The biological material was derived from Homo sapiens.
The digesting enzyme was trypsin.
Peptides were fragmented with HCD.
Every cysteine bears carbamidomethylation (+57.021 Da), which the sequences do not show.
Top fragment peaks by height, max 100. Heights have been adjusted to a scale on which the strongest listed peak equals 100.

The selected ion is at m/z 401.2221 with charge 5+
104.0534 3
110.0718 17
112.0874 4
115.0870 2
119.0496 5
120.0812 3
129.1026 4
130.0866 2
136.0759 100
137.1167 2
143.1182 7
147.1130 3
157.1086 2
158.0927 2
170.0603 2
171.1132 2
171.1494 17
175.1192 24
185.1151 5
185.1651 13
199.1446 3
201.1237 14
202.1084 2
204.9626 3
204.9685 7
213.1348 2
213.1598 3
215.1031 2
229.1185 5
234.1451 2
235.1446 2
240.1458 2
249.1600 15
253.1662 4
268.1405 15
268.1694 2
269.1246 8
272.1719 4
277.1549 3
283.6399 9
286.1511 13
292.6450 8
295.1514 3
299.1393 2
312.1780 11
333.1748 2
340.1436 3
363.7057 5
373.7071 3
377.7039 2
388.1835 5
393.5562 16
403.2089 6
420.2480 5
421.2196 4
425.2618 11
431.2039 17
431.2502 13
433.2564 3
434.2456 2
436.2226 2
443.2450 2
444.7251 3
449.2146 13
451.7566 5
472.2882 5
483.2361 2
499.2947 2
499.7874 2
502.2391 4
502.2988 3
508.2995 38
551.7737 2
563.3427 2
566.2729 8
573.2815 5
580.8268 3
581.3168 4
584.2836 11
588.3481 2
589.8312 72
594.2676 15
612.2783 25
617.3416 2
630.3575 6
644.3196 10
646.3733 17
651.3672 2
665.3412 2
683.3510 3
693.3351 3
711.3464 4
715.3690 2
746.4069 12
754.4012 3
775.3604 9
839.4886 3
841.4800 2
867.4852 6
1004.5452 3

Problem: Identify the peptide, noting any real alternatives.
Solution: ERYYVLYIRPSHIHR, almost certain

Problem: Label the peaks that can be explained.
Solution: 110.07 Imm-H | 112.09 Imm-R-NH3 | 136.08 Imm-Y | 157.11 y1-H2O | 158.09 y1-NH3 | 175.12 y1 | 185.17 internal VL-CO | 213.13 y3++ | 213.16 internal VL | 249.16 internal LY-CO | 268.14 b2-H2O | 269.12 b2-NH3 | 277.15 internal LY | 286.15 b2 | 295.15 y2-NH3 | 312.18 y2 | 373.71 y6++ | 393.56 y9+++ | 421.22 a3 | 425.26 y3 | 431.20 b3-H2O | 431.25 y10+++ | 433.26 internal YIR | 443.25 y7-NH3++ | 449.21 b3 | 451.76 y7++ | 483.24 internal RYY | 499.29 y8-H2O++ | 499.79 y8-NH3++ | 508.30 y8++ | 580.83 y9-H2O++ | 581.32 y9-NH3++ | 584.28 a4 | 589.83 y9++ | 594.27 b4-H2O | 612.28 b4 | 646.37 y10++ | 683.35 a5 | 693.34 b5-H2O | 711.35 b5 | 746.41 y6

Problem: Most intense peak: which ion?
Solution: For m/z 136.0759, the assignment is Imm-Y: the immonium ion of tyrosine.

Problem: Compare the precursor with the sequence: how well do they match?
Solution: That is an error of +2.2 ppm, since the calculated m/z is 401.2212.

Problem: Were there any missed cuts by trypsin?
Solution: 1 found, after R2.

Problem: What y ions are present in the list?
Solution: y1, y2, y3, y6, y7, y8, y9 and y10.